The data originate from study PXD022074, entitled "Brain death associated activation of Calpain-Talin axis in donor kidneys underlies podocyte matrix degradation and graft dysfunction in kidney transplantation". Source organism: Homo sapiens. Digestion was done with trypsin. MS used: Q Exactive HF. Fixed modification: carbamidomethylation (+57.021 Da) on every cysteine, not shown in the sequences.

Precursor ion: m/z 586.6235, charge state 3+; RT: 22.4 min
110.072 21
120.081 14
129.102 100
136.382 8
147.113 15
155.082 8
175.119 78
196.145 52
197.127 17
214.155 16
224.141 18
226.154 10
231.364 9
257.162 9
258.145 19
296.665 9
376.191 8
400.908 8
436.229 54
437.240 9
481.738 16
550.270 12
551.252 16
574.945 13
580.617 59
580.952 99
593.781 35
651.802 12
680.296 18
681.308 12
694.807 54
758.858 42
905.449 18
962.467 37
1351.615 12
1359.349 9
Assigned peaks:
  175.119 y1+ +R
  436.229 y4+ +GGF
  551.252 y5+ +D
  680.296 y6+ +E
  905.449 y8+ +PK
  962.467 y9+ +G
  481.738 y9++
  550.270 y10++ +H
  593.781 y11++ +S
  694.807 y13++ +SD
  758.858 y14++ +K
  224.141 b2-H2O+
  214.155 a2+
  580.617 prec-H2O+++
  580.952 prec-NH3+++
  155.082 GP internal
  226.154 PK internal
  258.145 KE internal
  110.072 immonium H
  120.081 immonium F
Proposed sequence: QLKSDSHGPKEDGGFR [firm, 99%]
Chemical formula: C74H116N24O26; Calculated mass: 1756.8493 Da; Matched intensity: 68%; Bond coverage: 10 of 15; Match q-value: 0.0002; Organism: Homo sapiens